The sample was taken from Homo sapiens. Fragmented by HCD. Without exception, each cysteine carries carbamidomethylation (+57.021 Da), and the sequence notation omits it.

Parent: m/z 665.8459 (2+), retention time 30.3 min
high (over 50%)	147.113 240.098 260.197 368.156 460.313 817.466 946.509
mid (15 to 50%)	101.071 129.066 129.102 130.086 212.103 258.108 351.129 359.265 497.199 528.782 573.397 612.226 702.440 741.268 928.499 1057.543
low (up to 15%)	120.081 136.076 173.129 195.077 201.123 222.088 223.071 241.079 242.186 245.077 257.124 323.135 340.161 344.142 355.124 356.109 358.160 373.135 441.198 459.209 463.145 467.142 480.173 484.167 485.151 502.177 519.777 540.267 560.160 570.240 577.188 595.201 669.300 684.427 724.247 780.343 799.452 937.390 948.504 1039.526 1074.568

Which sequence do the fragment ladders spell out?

Taking the precursor at m/z 665.8459 with its charge of 2+, we get a neutral mass of 1329.677 Da.

The y series goes from the C-terminus, and its starting value is water plus a proton (19.018):
y1 147.113: +128.095 = K
y2 260.197: +113.084 = L/I
y3 359.265: +99.068 = V
y4 460.313: +101.048 = T
y5 573.397: +113.084 = L/I
y6 702.440: +129.043 = E
y7 817.466: +115.026 = D
y8 946.509: +129.043 = E
y9 1074.568: +128.059 = Q
Delta mass, final y ion to intact peptide (MH+): 256.12 = tentatively Q + Q

Reading, N- to C-terminus: <gap 256.12>QEDELTVLK (unresolved stretches are given as masses). L = Leu or Ile.

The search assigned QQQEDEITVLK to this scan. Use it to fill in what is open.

256.12 = QQ (calculated 256.117)
The peptide's calculated mass is 1329.678 Da.

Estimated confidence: very strong
Identified fragments: 240.098 (b2-17); 817.466 (y7); 460.313 (y4); 147.113 (y1); 260.197 (y2); 368.156 (b3-17); 946.509 (y8); 528.782 (y9-18^2); 101.071 (a1); 573.397 (y5); 359.265 (y3); 258.108 (internal QE); 702.440 (y6); 497.199 (b4-17); 129.102 (y1-18); 741.268 (b6-17); 612.226 (b5-17); 130.086 (y1-17); 1057.543 (y9-17); 928.499 (y8-18); 1074.568 (y9); 257.124 (b2); 373.135 (internal QED); 684.427 (y6-18); 245.077 (internal ED); 201.123 (internal TV); 242.186 (y2-18); 358.160 (internal DEI); 173.129 (internal TV-28); 799.452 (y7-18); 355.124 (internal QED-18); 459.209 (internal DEIT); 502.177 (internal QEDE)